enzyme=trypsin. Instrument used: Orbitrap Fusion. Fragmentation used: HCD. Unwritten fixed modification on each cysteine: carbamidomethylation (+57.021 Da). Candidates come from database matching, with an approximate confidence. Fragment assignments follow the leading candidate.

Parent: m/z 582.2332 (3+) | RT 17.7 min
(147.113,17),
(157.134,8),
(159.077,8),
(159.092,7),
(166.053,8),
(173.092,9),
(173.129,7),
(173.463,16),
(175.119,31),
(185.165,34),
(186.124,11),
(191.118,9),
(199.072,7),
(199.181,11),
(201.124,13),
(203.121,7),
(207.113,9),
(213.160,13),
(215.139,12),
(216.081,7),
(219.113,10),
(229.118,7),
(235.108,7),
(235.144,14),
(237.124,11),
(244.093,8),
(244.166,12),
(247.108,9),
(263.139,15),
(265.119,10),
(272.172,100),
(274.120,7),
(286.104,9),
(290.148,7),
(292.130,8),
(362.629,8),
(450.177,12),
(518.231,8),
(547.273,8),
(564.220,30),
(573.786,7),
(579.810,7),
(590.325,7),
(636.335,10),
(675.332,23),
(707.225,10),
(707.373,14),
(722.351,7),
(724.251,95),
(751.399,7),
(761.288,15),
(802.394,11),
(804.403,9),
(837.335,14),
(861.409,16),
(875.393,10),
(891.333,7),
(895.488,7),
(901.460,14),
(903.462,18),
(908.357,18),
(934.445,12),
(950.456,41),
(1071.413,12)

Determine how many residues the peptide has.
13 residues in total.

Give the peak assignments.
y5: 724.251
y1: 175.119
y4: 564.220
b7: 908.357
b6: 761.288
y6: 837.335
y3: 450.177
y5-NH3: 707.225
y5++: 362.629
b7-NH3: 891.333
y2: 290.148

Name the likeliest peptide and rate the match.
NNKCEDFICNCDR
Confidence: near certain, 99%